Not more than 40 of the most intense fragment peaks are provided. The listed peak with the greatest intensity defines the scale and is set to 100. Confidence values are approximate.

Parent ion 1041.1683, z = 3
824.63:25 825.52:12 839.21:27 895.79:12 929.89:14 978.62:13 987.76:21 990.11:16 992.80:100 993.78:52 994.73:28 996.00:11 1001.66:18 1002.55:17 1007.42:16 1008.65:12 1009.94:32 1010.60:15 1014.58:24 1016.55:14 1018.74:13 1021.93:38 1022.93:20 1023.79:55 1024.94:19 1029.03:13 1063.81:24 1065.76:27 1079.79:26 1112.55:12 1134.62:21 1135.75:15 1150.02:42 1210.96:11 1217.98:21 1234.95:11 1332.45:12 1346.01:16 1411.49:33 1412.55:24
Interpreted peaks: 824.63 is y8; 895.79 is y9; 992.80 is y10; 1063.81 is y11; 1134.62 is y12; 1009.94 is y20^2+; 1210.96 is y24^2+; 1217.98 is b11; 1346.01 is b12; 1065.76 is b20^2+; 1150.02 is b22^2+; 1411.49 is b27^2+; 825.52 is y8 13C; 993.78 is y10 13C; 1135.75 is y12 13C
ID: SEEEVKGEESIQGVQTQEAAPAPPEEAPGK
How sure: 0.90
Next best: none in contention
Mods: none
Calculated mass: 3120.4735 Da
Precursor error: +3.1 ppm

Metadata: Species of origin: Selaginella moellendorffii. Recorded for this sample: run type: fraction series; material: green tissue; extract: native protein extract, size exclusion chromatography; fraction: SEC fraction 20. The sample was digested using trypsin. Instrument: Orbitrap Fusion Lumos. Fragments were measured at unit resolution, so match them within 0.5 m/z.